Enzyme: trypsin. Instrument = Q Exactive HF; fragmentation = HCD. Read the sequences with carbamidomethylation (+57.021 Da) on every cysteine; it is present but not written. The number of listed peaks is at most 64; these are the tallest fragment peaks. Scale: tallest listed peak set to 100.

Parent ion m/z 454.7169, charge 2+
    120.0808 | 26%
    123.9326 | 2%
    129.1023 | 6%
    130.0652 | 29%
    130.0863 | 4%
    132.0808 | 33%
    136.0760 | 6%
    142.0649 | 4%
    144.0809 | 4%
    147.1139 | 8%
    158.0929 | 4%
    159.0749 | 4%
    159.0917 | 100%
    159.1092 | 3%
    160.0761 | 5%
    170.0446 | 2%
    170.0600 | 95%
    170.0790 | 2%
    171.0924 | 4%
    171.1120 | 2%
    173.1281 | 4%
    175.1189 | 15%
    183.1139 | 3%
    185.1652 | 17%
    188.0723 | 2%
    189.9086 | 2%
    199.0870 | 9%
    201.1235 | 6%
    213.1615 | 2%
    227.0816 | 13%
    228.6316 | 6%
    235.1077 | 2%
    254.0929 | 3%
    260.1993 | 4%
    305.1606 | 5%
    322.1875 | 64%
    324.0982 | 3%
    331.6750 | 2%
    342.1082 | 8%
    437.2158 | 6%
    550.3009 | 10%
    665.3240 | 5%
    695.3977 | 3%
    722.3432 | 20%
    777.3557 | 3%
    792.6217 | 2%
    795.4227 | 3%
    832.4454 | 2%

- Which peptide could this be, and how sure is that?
  WGDLDFR
Probability: 0.99

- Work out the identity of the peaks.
  159.0917 is immonium W | 322.1875 is y2 | 120.0808 is immonium F | 722.3432 is y6 | 175.1189 is y1 | 550.3009 is y4 | 437.2158 is y3 | 305.1606 is y2-NH3 | 665.3240 is y5 | 158.0929 is y1-NH3

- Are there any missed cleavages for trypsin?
  No.

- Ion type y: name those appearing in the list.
  y1, y2, y3, y4, y5 and y6.

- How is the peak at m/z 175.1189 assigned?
  The ion y1 accounts for m/z 175.1189: the last residue (R), charge 1+.

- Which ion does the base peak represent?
  The ion immonium W gives the peak at m/z 159.0917; it corresponds to the immonium ion of tryptophan.